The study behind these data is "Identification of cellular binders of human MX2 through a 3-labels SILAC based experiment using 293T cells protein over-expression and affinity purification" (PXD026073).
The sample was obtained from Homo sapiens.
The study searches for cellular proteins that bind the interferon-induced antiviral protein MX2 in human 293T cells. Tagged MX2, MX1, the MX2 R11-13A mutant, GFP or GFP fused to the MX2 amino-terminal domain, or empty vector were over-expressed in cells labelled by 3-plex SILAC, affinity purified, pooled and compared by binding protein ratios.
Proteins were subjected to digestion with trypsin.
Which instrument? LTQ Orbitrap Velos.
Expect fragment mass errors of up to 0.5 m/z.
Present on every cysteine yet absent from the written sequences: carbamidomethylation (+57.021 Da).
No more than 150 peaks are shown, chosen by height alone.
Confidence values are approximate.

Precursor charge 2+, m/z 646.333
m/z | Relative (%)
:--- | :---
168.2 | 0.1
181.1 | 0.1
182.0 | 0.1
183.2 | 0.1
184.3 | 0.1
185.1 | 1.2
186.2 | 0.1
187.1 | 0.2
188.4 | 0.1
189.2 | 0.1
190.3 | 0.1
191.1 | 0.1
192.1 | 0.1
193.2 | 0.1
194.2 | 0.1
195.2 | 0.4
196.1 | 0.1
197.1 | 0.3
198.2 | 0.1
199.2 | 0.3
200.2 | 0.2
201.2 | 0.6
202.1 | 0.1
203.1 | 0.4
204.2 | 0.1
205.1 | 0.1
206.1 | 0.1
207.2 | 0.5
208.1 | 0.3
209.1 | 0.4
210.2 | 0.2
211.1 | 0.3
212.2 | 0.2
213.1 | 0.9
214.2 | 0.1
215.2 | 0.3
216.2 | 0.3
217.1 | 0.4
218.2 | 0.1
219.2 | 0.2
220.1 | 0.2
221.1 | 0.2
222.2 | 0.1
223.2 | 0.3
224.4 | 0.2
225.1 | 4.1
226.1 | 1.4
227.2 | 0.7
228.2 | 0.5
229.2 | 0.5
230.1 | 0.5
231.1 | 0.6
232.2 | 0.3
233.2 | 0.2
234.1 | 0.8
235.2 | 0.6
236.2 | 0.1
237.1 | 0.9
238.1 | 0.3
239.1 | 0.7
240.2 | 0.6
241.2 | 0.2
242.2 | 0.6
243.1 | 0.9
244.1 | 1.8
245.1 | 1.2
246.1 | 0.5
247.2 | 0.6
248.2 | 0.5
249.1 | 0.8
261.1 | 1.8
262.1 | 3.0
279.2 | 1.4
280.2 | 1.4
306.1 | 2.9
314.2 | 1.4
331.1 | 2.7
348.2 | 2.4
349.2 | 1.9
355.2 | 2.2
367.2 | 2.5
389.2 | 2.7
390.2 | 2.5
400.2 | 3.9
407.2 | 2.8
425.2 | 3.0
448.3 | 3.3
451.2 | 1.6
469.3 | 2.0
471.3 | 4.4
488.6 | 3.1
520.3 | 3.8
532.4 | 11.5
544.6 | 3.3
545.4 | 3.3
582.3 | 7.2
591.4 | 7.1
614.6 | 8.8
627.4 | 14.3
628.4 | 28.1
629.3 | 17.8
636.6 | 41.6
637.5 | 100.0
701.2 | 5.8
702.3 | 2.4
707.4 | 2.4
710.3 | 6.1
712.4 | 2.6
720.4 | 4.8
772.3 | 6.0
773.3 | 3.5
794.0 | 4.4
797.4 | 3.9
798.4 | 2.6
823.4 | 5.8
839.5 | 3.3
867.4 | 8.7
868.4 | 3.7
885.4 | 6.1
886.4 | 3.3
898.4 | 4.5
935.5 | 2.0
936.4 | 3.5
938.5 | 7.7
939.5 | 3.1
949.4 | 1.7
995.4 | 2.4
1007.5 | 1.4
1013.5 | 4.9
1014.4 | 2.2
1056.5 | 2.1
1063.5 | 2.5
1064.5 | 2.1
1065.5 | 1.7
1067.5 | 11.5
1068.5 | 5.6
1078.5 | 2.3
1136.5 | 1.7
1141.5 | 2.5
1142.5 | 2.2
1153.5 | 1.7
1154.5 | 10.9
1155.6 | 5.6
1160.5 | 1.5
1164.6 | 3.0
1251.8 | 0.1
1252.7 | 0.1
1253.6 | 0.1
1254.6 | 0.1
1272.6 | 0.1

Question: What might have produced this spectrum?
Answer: HSEAFEALQQK(+4.03)
Estimated probability: 99%

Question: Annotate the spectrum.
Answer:
m/z 637.5: prec-H2O++
m/z 1067.5: y9
m/z 1154.5: y10
m/z 867.4: y7
m/z 938.5: y8
m/z 591.4: y5
m/z 885.4: b8
m/z 772.3: b7
m/z 701.2: b6
m/z 1068.5: y9 isotope
m/z 1155.6: y10 isotope
m/z 1013.5: b9
m/z 720.4: y6
m/z 225.1: b2
m/z 520.3: y4
m/z 868.4: y7 isotope
m/z 773.3: b7 isotope
m/z 886.4: b8 isotope
m/z 939.5: y8 isotope
m/z 425.2: b4
m/z 262.1: y2-NH3
m/z 407.2: y3
m/z 389.2: y3-H2O
m/z 1141.5: b10
m/z 995.4: b9-H2O
m/z 1014.4: b9 isotope
m/z 1142.5: b10 isotope

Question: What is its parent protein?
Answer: Cytoskeleton-associated protein 4 (CKAP4, Q07065), residues 395 to 405.

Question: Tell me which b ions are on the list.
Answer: b2, b4, b6, b7, b8, b9 and b10.

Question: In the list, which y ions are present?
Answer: y3, y4, y5, y6, y7, y8, y9 and y10.

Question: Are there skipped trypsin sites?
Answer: The peptide contains none.